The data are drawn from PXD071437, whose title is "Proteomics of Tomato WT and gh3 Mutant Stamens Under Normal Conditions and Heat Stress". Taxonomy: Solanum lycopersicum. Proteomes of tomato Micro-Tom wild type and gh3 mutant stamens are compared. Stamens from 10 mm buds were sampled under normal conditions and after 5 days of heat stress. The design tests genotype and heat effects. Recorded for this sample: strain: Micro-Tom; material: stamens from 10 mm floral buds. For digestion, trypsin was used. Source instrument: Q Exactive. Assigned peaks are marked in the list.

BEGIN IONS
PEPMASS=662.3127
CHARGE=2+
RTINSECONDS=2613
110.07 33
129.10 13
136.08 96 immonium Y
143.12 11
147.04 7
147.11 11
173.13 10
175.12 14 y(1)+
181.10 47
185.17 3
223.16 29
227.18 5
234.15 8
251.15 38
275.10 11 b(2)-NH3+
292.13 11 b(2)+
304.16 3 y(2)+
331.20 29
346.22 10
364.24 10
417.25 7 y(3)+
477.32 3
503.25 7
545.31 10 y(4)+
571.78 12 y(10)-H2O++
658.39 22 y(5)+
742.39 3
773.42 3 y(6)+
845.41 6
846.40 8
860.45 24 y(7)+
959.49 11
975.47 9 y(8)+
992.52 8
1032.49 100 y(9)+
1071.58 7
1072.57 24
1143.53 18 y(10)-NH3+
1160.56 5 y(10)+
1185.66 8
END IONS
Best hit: YQGDSDLQLER, probability 0.99
Modified residues: none; Chemical formula: C55H86N16O22; Error: +0.4 ppm; Explained intensity: 50%; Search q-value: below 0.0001; Organism: Solanum lycopersicum; Precursor neutral mass: 1322.611 Da